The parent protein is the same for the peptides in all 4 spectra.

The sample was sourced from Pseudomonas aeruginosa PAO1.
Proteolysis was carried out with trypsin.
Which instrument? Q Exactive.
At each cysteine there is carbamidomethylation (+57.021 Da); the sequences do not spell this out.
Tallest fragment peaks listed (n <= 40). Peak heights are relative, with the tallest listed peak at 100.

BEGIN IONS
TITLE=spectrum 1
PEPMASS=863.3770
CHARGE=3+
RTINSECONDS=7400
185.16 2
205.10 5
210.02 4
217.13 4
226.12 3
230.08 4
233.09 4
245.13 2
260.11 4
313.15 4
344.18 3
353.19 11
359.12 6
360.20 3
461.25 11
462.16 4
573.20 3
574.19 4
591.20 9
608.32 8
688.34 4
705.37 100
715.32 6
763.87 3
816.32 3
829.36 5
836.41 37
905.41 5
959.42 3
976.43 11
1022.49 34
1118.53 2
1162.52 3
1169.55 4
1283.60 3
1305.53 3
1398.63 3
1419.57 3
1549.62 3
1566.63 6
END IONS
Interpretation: TMNDEPQSSSLDNFWMPFTANR
Posterior probability: 0.99
Matched peaks:
705.37,y6
836.41,y7
1022.49,y8
461.25,y4
353.19,y6 2+
591.20,b5
608.32,y5
1566.63,b14
359.12,NDE internal
205.10,a2
233.09,b2
1169.55,y9
217.13,PF-CO internal
574.19,b5-NH3
230.08,ND internal
313.15,PQS internal
462.16,b4
688.34,y6-NH3
226.12,PQ internal
360.20,y3
573.20,b5-H2O
1419.57,b13
1283.60,y10
1549.62,b14-NH3
1398.63,y11
344.18,y6-H2O 2+
816.32,b7
1305.53,b12
245.13,PF internal

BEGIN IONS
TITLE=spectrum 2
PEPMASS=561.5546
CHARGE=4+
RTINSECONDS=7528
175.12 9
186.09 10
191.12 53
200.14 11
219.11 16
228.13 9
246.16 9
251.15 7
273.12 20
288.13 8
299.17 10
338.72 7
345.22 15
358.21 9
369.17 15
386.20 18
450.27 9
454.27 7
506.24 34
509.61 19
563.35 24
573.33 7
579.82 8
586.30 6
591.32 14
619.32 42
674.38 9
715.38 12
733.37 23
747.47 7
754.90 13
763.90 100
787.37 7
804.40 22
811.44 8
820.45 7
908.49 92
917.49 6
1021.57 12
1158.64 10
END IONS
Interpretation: AFSANLLPGVDHLPHTLDVAR
Posterior probability: 0.99
Matched peaks:
763.90,y14 2+
908.49,y8
191.12,a2
619.32,PGVDHL internal
506.24,PGVDH internal
273.12,SAN internal
509.61,y14 3+
386.20,SANL internal
219.11,b2
345.22,y3
369.17,PGVD internal
754.90,y14-H2O 2+
715.38,y13 2+
1021.57,y9
200.14,NL-CO internal
299.17,ANL internal
186.09,AN internal
1158.64,y10
175.12,y1
228.13,NL internal
246.16,y2
674.38,y6
579.82,y10 2+
811.44,y7
288.13,b3-H2O
573.33,y5
820.45,y15 2+
251.15,HL internal
586.30,b6-H2O

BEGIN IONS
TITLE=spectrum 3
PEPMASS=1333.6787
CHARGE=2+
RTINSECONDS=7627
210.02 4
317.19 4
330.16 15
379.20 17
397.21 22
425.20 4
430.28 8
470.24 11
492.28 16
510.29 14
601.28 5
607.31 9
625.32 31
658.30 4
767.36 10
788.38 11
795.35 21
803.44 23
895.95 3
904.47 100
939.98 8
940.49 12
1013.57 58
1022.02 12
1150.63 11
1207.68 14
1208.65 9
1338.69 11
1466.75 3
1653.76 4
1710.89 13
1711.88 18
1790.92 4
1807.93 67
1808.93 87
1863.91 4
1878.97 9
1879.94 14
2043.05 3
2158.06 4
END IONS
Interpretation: (-17.03)-QIATLDYAPPFQMGHPLPFELAAR
Posterior probability: 0.99
Matched peaks:
904.47,y16 2+
1808.93,y16 13C
1807.93,y16
1013.57,y9
625.32,b6
803.44,y7
397.21,b4
1711.88,y15 13C
379.20,b4-H2O
492.28,b5-H2O
330.16,TLD internal
510.29,b5
1710.89,y15
940.49,y17 2+ 13C
470.24,PPFQ internal
1150.63,y10
788.38,b7
1338.69,y12
607.31,b6-H2O
1878.97,y17
430.28,y4
939.98,y17 2+
601.28,PPFQM internal
1653.76,b15
317.19,y3
658.30,PPFQMG internal
1863.91,b17
1466.75,y13
895.95,y16-NH3 2+

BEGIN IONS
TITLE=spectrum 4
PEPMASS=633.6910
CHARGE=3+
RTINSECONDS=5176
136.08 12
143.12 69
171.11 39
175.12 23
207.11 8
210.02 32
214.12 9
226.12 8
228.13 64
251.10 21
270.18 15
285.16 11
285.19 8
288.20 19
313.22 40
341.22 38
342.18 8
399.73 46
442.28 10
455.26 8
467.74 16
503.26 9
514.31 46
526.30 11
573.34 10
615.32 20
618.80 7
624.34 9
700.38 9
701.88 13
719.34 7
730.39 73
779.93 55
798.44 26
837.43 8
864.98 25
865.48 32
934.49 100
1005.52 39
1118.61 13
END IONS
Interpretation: AVGLVGGVQLAPHADGPGKR
Posterior probability: 0.99
Matched peaks:
934.49,y9
730.39,y15 2+
143.12,a2
228.13,b3
779.93,y16 2+
514.31,y5
313.22,a4
1005.52,y10
171.11,b2
341.22,b4
865.48,y18 2+ 13C
864.98,y18 2+
175.12,y1
615.32,y12-NH3 2+
467.74,y9 2+
270.18,VGL internal
1118.61,y11
701.88,y14 2+
285.16,GVQ internal
214.12,VGG internal
503.26,y10 2+
700.38,y7
342.18,y7-NH3 2+
837.43,y8

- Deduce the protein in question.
  Probable pyridoxal-dependent aminotransferase (PA5313, Q9HTP1).

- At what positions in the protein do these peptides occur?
  TMNDEPQSSSLDNFWMPFTANR (2-23), QIATLDYAPPFQMGHPLPFELAAR (74-97), AFSANLLPGVDHLPHTLDVAR (167-187), AVGLVGGVQLAPHADGPGKR (374-393).

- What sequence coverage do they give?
  The peptides include 87 of the 444 residues of the protein (20%).